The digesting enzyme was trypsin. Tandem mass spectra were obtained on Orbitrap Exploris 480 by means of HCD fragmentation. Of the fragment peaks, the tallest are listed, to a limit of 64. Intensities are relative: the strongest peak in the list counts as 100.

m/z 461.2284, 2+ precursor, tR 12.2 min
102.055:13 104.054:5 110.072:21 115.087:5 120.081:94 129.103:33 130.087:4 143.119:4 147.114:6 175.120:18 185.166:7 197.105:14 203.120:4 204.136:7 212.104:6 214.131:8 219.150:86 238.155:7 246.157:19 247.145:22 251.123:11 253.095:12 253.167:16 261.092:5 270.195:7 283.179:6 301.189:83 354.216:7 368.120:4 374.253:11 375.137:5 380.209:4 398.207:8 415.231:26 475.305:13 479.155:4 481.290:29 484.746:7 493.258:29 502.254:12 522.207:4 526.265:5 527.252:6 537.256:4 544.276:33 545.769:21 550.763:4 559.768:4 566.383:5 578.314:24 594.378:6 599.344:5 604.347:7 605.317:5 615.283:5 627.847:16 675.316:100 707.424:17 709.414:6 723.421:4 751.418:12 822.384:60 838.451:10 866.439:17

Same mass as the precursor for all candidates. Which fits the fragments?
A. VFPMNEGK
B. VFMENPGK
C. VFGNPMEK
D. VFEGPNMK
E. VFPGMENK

Answer: B
Looking at matched b and y ions, we get 5 for A, 8 for B, 4 for C, 4 for D and 4 for E.

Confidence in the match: near certain, 99%
Fragment assignments:
* 102.055 = immonium E
* 104.054 = immonium M
* 120.081 = immonium F
* 129.103 = y1-H2O
* 130.087 = y1-NH3
* 147.114 = y1
* 204.136 = y2
* 212.104 = internal-NP
* 219.150 = a2
* 247.145 = b2
* 261.092 = internal-ME
* 283.179 = y3-H2O
* 301.189 = y3
* 375.137 = internal-MEN
* 398.207 = y4-NH3
* 415.231 = y4
* 522.207 = internal-FMEN
* 526.265 = y5-H2O
* 527.252 = y5-NH3
* 544.276 = y5
* 675.316 = y6
* 822.384 = y7
Probable second peptide in the scan: LRPNIEDHDFETKAR, 4+, precursor 460.99. Ions: y1 175.120, y2 246.157, b2 270.195, y3 374.253, b4 481.290, b5 594.378, y5 604.347, b6 723.421, y6 751.418, b7 838.451, y7 866.439